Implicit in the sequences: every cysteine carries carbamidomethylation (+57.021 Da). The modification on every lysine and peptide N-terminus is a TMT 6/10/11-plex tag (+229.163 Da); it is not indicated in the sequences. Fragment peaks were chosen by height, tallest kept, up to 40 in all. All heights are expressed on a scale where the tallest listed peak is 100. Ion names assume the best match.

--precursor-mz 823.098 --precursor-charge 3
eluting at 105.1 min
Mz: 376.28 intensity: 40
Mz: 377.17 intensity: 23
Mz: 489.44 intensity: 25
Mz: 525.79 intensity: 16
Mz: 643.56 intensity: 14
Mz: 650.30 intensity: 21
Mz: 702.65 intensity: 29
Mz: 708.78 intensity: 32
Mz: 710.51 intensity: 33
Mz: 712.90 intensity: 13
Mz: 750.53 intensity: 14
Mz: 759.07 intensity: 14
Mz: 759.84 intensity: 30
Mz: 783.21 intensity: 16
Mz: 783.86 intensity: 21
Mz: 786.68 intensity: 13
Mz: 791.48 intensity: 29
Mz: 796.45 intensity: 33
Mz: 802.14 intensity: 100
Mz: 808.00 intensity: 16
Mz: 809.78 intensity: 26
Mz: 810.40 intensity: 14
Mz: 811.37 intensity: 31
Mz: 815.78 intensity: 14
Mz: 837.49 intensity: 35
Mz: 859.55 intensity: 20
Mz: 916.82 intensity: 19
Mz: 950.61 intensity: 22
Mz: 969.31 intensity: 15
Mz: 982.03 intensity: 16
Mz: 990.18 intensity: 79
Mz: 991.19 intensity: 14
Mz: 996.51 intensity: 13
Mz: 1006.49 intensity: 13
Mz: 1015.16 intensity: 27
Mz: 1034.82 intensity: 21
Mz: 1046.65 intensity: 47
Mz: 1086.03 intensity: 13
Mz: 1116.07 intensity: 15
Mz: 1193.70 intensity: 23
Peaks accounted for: b14^2 at 990.18, b15^2 at 1046.65, y1 at 376.28, y5 at 837.49, b10^2 at 759.84, b9^2 at 702.65, y2 at 489.44, y8 at 1193.70, y6 at 950.61, b12^2 at 859.55, b13^2 at 916.82, b11^2 at 815.78, y4 at 750.53, y11^2 at 786.68
Rank 1: SM(+15.99)QNW(+3.99)HQLENLSNFIK (0.70)
Measured neutral mass: 2466.272 Da

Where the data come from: Derived from Homo sapiens. The sample: fraction: 18. Protein digestion was performed with trypsin. Recorded with CID fragmentation (instrument: Orbitrap Fusion Lumos). Fragment m/z values are accurate only to about 0.5.